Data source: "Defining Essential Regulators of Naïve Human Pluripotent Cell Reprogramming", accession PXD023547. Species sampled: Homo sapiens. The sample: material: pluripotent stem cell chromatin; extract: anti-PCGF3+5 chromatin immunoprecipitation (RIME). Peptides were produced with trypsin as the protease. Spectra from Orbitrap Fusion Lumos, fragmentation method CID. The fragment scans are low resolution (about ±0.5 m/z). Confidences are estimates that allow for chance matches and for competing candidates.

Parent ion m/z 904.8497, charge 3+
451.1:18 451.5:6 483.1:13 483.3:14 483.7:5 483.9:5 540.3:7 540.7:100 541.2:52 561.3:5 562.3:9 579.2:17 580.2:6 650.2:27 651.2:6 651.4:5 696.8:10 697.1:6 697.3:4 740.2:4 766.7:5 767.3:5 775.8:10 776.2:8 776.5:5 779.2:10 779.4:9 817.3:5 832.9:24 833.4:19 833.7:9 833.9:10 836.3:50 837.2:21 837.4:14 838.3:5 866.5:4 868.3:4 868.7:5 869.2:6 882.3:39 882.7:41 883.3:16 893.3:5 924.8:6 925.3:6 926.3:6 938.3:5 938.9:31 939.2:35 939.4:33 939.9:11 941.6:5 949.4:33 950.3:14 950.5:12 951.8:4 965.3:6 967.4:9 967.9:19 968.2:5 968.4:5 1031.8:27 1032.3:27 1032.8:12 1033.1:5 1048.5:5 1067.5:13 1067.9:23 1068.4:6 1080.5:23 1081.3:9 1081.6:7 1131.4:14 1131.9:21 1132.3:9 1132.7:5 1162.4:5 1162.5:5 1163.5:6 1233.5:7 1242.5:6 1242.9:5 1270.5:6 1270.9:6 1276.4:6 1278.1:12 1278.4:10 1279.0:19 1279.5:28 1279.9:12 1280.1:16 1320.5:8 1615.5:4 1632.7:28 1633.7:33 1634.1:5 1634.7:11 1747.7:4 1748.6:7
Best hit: (+304.21)-LK(+304.21)DDPSQSANVLGEAQK(+304.21)
How sure: 0.99
Modifications: a TMTpro tag on the N-terminus, a TMTpro tag on K2 and a TMTpro tag on K17
Elemental formula: C99[13C]21H201N25[15N]6O38
Calculated monoisotopic mass: 2711.5275 Da
Mass error: -0.1 ppm
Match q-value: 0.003
Neutral mass: 2711.527 Da
Order not shown by the fragments: L1-D3, P5-Q7
What each peak is: 540.7 b4^2 | 836.3 y5 | 882.7 b11^2 | 939.2 b12^2 | 949.4 y6 | 1633.7 y13 isotope | 1632.7 y13 | 650.2 y3 | 1032.3 b14^2 | 832.9 b10^2 | 1080.5 b4 | 1067.9 b15^2 | 1131.9 b16^2 | 837.2 y5 isotope | 967.9 b13^2 | 451.1 y1 | 579.2 y2 | 483.3 b3^2 | 950.3 y6 isotope | 779.2 y4 | 775.8 b9^2 | 696.8 b7^2 | 1081.3 b4 isotope | 1320.5 y10 | 1233.5 y9 | 965.3 b3 | 580.2 y2 isotope | 651.2 y3 isotope | 1162.4 y8 | 1048.5 y7 | 561.3 y2-H2O | 766.7 b9-H2O^2 | 1747.7 y14 | 740.2 b8^2